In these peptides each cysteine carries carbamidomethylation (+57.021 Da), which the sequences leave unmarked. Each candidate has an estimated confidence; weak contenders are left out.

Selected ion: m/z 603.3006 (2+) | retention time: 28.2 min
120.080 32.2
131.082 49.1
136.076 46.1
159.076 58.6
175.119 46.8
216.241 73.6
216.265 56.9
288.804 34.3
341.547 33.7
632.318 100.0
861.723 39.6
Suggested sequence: SAASTGVPSICR
How sure: 90%
Lower-ranked matches: none close
Calculated monoisotopic mass: 1204.5870 Da; Precursor mass error: -0.3 ppm; Source protein: Esterase, SGNH hydrolase-type (PROFUN_03570, A0A2P6MSH3); Residues: 436-447; Taxon: Planoprotostelium fungivorum; Measured neutral mass: 1204.587 Da
Peak assignments: a2+ 131.082; b2+ 159.076; y1+ 175.119; y5+ 632.318

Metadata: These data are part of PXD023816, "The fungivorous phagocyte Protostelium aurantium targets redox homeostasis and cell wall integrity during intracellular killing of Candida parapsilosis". Organisms in this study: Lodderomyces parapsilosis and Planoprotostelium fungivorum. The study examines how the fungivorous amoeba Protostelium aurantium kills the pathogenic yeast Candida parapsilosis. Intracellular vesicles (cytoplasmic granules) of amoebae fed on C. parapsilosis were isolated, acid-extracted and analysed by proteomics to identify fungolytic vesicular proteins. Recorded for this sample: material: amoeba trophozoite cytoplasmic granules; medium: 2 mM phosphate buffer with Candida parapsilosis as food; extract: 2% acetic acid extract of membrane pellet, 10 kDa concentrated. Protease used: trypsin. Data were collected on Q Exactive HF.